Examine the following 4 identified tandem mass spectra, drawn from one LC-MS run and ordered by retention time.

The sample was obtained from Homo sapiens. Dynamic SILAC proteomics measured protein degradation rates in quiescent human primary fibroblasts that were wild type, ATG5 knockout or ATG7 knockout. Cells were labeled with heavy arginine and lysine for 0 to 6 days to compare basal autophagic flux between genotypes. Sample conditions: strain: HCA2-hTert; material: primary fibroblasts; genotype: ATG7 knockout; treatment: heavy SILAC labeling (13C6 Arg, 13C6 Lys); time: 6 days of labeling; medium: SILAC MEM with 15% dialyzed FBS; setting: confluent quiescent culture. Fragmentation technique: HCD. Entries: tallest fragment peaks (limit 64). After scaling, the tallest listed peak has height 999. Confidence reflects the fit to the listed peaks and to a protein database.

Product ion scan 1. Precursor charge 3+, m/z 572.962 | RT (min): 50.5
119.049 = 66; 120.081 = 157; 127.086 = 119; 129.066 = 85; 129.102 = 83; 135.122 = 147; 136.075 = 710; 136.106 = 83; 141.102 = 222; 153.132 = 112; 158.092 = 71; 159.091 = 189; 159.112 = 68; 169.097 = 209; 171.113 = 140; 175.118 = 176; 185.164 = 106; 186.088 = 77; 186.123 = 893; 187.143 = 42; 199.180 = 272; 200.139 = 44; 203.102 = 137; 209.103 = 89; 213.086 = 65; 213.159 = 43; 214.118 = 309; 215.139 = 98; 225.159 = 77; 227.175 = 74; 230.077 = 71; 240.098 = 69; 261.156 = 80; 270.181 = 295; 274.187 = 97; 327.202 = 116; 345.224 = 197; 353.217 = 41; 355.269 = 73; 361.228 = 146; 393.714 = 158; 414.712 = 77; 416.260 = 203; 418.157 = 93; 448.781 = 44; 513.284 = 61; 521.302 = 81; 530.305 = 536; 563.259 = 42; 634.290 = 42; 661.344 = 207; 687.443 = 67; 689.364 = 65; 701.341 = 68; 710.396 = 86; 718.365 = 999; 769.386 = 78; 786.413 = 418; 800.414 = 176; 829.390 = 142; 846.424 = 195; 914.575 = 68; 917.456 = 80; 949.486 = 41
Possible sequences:
1) IGVLTSGGDAQGMNAAVR (99%)
PTMs: none | Matched intensity: 36% | Observed mass: 1715.864 Da
Fragment matches: y1-NH3 (158.09) | b2 (171.11) | y1 (175.12) | GGD internal (230.08) | b3 (270.18) | y2 (274.19) | y3 (345.22) | y4 (416.26) | y5 (530.31) | y6 (661.34) | y7-NH3 (701.34) | y7 (718.37) | b9 (800.41) | y8-NH3 (829.39) | y8 (846.42) | y9 (917.46)

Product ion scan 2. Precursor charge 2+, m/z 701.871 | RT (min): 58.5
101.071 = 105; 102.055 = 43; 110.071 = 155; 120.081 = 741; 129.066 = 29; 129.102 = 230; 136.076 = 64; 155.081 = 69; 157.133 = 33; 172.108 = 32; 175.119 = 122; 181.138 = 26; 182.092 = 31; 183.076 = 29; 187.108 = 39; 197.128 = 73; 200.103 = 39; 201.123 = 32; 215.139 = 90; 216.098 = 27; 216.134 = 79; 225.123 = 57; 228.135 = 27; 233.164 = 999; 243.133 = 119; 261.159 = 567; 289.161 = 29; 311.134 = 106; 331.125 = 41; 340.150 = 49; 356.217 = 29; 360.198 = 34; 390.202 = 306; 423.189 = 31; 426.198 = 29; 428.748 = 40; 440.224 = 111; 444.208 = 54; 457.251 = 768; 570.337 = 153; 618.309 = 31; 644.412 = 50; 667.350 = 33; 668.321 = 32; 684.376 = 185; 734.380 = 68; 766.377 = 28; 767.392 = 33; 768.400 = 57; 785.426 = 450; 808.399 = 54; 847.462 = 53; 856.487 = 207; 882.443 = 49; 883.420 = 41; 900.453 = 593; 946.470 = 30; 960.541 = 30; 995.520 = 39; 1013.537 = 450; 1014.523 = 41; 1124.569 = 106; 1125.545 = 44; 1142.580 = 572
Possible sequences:
1) FLELDTNLPANR (99%)
PTMs: none | Matched intensity: 78% | Observed mass: 1401.727 Da
Fragment matches: imm. E (102.06) | imm. F (120.08) | y1 (175.12) | LE-CO internal (215.14) | TN internal (216.10) | LE-H2O internal (225.12) | NL internal (228.14) | a2 (233.16) | LE internal (243.13) | b2 (261.16) | y2 (289.16) | DTN internal (331.13) | LEL internal (356.22) | y3 (360.20) | b3 (390.20) | y4-NH3 (440.22) | LDTN internal (444.21) | y4 (457.25) | y5 (570.34) | b5 (618.31) | y6-NH3 (667.35) | y6 (684.38) | y7-NH3 (768.40) | y7 (785.43) | y8-H2O (882.44) | y8-NH3 (883.42) | y8 (900.45) | y9-H2O (995.52) | y9 (1013.54) | y10-H2O (1124.57) | y10-NH3 (1125.55) | y10 (1142.58)

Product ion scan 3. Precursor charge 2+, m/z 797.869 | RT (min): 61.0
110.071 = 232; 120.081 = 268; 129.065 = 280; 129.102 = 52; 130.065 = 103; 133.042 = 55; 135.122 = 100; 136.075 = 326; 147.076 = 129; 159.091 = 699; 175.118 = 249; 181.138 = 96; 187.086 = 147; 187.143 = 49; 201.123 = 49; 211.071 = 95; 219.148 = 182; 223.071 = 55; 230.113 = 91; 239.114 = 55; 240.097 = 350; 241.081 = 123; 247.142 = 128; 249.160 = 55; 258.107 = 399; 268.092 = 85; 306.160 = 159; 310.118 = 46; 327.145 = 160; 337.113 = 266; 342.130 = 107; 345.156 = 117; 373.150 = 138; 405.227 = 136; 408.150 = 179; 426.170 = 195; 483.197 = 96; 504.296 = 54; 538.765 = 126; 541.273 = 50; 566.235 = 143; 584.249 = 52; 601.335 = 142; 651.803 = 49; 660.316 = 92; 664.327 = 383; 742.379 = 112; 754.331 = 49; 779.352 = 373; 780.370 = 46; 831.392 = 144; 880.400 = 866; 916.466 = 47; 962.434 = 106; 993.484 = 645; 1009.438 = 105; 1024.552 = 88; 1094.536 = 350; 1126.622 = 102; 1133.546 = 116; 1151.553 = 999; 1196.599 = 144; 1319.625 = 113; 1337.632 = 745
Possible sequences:
1) EQWGTLTDC(+57.02)VVMR (99%)
PTMs: carbamidomethylation on C9 | Matched intensity: 61% | Observed mass: 1593.723 Da
Fragment matches: imm. C(cam) (133.04) | imm. W (159.09) | y1 (175.12) | a2 (230.11) | b2-H2O (240.10) | b2-NH3 (241.08) | b2 (258.11) | y2 (306.16) | WGT-H2O internal (327.15) | WGT internal (345.16) | y3 (405.23) | b4-H2O (483.20) | y4 (504.30) | y9-H2O++ (538.77) | b5-H2O (584.25) | y11-H2O++ (660.32) | y5 (664.33) | y6 (779.35) | y7 (880.40) | y8 (993.48) | y9 (1094.54) | y10-H2O (1133.55) | y10 (1151.55) | y11-H2O (1319.63) | y11 (1337.63)

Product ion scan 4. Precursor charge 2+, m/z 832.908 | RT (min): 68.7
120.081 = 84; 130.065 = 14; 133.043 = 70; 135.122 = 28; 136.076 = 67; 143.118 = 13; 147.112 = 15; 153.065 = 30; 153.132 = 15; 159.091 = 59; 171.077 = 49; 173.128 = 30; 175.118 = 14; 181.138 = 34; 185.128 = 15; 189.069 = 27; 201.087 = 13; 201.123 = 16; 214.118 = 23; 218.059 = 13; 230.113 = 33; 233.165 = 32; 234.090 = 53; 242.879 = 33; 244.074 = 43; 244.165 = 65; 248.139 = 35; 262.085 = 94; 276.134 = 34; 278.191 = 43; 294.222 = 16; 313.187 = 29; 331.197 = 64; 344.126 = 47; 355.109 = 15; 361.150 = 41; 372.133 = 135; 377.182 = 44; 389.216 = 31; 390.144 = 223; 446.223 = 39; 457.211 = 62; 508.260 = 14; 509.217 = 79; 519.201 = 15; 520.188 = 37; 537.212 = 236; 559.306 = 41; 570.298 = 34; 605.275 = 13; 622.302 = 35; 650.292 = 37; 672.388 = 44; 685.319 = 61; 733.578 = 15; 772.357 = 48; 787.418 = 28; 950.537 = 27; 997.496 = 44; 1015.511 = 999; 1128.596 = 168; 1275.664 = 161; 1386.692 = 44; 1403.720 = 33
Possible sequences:
1) C(+57.02)TQFIPMDIIDSPK (99%)
PTMs: carbamidomethylation on C1 | Matched intensity: 82% | Species: Homo sapiens | Observed mass: 1663.801 Da
Fragment matches: imm. F (120.08) | a1 (133.04) | y1 (147.11) | TQ internal (230.11) | a2 (234.09) | b2-H2O (244.07) | y2 (244.17) | QF-CO internal (248.14) | b2 (262.09) | QF internal (276.13) | y3-H2O (313.19) | y3 (331.20) | PMD internal (344.13) | b3-H2O (372.13) | TQF internal (377.18) | QFI internal (389.22) | b3 (390.14) | y4 (446.22) | IPMD internal (457.21) | y9++ (508.26) | a4 (509.22) | b4-H2O (519.20) | b4-NH3 (520.19) | b4 (537.21) | y5 (559.31) | PMDII internal (570.30) | a5 (622.30) | b5 (650.29) | y6 (672.39) | PMDIID internal (685.32) | y7 (787.42) | y9-H2O (997.50) | y9 (1015.51) | y10 (1128.60) | y11 (1275.66) | y12-NH3 (1386.69) | y12 (1403.72)